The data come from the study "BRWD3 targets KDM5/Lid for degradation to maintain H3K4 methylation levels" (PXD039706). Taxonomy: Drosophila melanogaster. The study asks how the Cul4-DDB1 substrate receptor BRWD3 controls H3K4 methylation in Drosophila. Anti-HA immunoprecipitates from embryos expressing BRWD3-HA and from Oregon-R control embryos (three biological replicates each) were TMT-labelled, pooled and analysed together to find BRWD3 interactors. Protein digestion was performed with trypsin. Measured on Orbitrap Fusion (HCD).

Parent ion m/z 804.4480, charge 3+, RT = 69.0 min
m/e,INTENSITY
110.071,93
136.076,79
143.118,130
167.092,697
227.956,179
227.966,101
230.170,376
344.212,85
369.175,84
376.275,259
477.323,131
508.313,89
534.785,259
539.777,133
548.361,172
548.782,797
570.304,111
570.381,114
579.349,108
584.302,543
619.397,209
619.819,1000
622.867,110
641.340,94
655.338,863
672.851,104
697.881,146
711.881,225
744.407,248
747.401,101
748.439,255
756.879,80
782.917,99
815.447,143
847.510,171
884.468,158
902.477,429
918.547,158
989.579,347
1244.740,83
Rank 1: (tmt)-GAGTIDASH(cam)AAAIAAVEAATK(tmt)
Assignment confidence: highly likely, 90%
Calculated monoisotopic mass: 2410.3222 Da | Error: -0.0 ppm | Matched intensity: 74% | Cleavages seen: 15 of 20 | Organism: Drosophila melanogaster | Stretches of unproven order: G1-D6
Assignments: y1 376.28; y2 477.32; y3 548.36; y4 619.40; y5 748.44; y6 847.51; y7 918.55; y8 989.58; y11 1244.74; y11++ 622.87; b6 744.41; b7 815.45; b8 902.48; b9++ 548.78; b10++ 584.30; b11++ 619.82; b12++ 655.34; b13++ 711.88; b14++ 747.40; b15++ 782.92; b8-H2O 884.47; b9-H2O++ 539.78; immonium H 110.07; intact tag 230.17